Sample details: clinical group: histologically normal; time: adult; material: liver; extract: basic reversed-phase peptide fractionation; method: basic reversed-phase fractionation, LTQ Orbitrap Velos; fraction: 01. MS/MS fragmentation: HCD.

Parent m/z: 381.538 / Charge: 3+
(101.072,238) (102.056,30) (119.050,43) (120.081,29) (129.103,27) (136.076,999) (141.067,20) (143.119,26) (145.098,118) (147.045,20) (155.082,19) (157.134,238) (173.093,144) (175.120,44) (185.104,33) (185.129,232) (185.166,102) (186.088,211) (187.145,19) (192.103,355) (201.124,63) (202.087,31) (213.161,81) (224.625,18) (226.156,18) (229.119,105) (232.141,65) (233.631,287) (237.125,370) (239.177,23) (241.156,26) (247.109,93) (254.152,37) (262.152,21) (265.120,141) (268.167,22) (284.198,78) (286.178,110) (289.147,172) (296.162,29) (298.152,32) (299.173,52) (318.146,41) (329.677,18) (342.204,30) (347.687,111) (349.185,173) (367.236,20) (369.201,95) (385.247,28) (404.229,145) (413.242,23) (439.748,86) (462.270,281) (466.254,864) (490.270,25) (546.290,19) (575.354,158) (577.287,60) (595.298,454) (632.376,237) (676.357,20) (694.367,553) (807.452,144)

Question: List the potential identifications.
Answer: YTALVEPHGR (confident)

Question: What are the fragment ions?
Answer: 102.056 = immonium E, 136.076 = immonium Y, 145.098 = int TA-CO, 155.082 = int TA-H2O, 157.134 = int AL-CO, 173.093 = int TA, 175.120 = y1, 185.104 = y3++, 185.129 = int AL, 185.166 = int LV-CO, 201.124 = int VE-CO, 213.161 = int LV, 229.119 = int VE, 232.141 = y2, 233.631 = y4++, 237.125 = a2, 247.109 = b2-H2O, 265.120 = b2, 268.167 = int TAL-H2O, 284.198 = int ALV, 286.178 = int TAL, 289.147 = y5-H2O++, 298.152 = y5++, 318.146 = b3-H2O, 342.204 = int LVE, 347.687 = y6++, 369.201 = y3, 385.247 = int TALV, 404.229 = y7++, 413.242 = int ALVE, 439.748 = y8++, 466.254 = y4, 490.270 = y9++, 577.287 = y5-H2O, 595.298 = y5, 676.357 = y6-H2O, 694.367 = y6, 807.452 = y7

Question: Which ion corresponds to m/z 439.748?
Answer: At m/z 439.748 the ion is y8++, which denotes the last 8 residues (ALVEPHGR), charge 2+.

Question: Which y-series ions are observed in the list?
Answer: y1, y2, y3, y4, y5, y6, y7, y8 and y9.